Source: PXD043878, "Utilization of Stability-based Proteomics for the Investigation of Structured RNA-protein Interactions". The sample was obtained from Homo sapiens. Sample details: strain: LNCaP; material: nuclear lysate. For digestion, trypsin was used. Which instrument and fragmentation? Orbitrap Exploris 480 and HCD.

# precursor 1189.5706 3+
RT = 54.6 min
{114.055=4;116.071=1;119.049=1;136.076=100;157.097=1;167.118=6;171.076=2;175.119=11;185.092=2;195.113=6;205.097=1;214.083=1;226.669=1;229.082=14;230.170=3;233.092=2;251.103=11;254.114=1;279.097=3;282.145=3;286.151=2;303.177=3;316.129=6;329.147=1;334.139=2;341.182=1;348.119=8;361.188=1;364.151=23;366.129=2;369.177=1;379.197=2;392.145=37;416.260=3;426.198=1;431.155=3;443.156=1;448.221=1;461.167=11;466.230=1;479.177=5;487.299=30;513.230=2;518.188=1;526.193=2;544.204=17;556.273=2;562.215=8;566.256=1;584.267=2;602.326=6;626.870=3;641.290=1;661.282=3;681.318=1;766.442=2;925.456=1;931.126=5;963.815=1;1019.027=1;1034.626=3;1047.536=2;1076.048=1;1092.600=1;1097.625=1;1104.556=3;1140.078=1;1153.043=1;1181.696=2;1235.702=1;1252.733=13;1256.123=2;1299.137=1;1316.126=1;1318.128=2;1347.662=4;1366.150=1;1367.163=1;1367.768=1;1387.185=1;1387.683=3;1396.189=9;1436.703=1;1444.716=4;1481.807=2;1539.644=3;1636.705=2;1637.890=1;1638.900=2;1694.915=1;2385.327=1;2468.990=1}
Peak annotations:
mz,ion
175.119,y1
303.177,y2
416.260,y3
487.299,y4
602.326,y5
1034.626,y6
1181.696,y7
1252.733,y8
626.870,y8²⁺
1367.768,y9
1481.807,y10
1637.890,y12
1694.915,y13
1019.027,y19²⁺
1047.536,y20²⁺
1076.048,y21²⁺
1104.556,y22²⁺
1140.078,y23²⁺
1299.137,y27²⁺
1347.662,y28²⁺
1396.189,y29²⁺
1444.716,y30²⁺
114.055,b1
229.082,b2
392.145,b3
479.177,b4
286.151,y2-NH3
1235.702,y8-NH3
1387.185,y29-H2O²⁺
1387.683,y29-NH3²⁺
461.167,b4-H2O
562.215,b5-H2O
661.282,b6-H2O
364.151,a3
157.097,int GV
167.118,int PP-CO
185.092,int PS
195.113,int PP
233.092,int YS-H2O
251.103,int YS
279.097,int DY
282.145,int PPS
329.147,int VND
334.139,int DAF
348.119,int DYS-H2O
366.129,int DYS
369.177,int PPSS
379.197,int PPPS
426.198,int PPSSG
466.230,int PPPSS
513.230,int PPSSGS
766.442,int DAFK(tmtpro)
136.076,Imm-Y
1638.900,y12 M+1
Proposed peptides:
1. (ac)-ADYSTVPPPSSGSAGGGGGGGGGGGVNDAFK(tmtpro)DALQR, near certain, 99%
Modified residues: acetylation on the N-terminus and a TMTpro tag on K31
Monoisotopic mass: 3565.6994 Da
Mass error: -2.6 ppm
Bonds covered: 25 of 35
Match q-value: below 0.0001
Residues whose order the peaks leave open: T5-V6, S10-S13, G25-V26